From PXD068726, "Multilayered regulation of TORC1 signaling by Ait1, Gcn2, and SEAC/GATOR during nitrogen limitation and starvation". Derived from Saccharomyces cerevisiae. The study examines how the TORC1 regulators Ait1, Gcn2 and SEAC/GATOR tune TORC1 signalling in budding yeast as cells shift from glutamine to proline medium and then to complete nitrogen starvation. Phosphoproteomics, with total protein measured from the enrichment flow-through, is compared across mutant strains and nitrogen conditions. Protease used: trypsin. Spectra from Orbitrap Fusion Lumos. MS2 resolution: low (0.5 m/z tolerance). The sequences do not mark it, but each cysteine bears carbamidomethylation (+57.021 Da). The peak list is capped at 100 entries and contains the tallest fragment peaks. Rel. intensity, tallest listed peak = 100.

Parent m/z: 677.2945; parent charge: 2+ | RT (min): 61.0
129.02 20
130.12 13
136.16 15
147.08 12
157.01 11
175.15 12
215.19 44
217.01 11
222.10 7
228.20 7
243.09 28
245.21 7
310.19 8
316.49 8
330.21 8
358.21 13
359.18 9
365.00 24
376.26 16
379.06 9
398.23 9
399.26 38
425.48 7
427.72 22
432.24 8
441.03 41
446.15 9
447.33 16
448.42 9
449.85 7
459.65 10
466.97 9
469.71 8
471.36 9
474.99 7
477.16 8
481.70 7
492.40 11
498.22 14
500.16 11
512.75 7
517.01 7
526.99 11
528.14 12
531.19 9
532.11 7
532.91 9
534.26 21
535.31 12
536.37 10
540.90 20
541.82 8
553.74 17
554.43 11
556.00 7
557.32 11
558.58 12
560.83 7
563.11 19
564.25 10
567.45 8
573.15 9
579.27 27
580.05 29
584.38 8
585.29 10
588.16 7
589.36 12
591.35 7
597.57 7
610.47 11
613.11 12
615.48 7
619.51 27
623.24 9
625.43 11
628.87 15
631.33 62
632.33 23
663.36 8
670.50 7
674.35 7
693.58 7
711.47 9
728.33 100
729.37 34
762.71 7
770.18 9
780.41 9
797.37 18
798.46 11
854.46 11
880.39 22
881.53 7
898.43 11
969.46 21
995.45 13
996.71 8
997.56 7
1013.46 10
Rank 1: IEDTS(+79.97)PPSANSR
Confidence: probable
Modifications: phosphorylation on S5
Formula: C51H85N16O25P
Monoisotopic mass: 1352.5609 Da
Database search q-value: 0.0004
Protein's organism: Saccharomyces cerevisiae
Neutral mass: 1352.574 Da
Residues whose order the peaks leave open: I1-E2, T4-S5, N10-S11
Peak labels: 175.15 is y1, 215.19 is a2, 243.09 is b2, 245.21 is y2-NH3, 330.21 is a3, 358.21 is b3, 376.26 is y3, 399.26 is y8-H3PO4^2+, 447.33 is y4, 449.85 is y9-H3PO4^2+, 528.14 is b5-H3PO4, 534.26 is y5, 631.33 is y6, 632.33 is y6 isotope, 728.33 is y7, 729.37 is y7 isotope, 797.37 is y8-H3PO4, 798.46 is y8-H3PO4 isotope, 880.39 is b9-H3PO4, 881.53 is b9-H3PO4 isotope, 898.43 is y9-H3PO4, 1013.46 is y10-H3PO4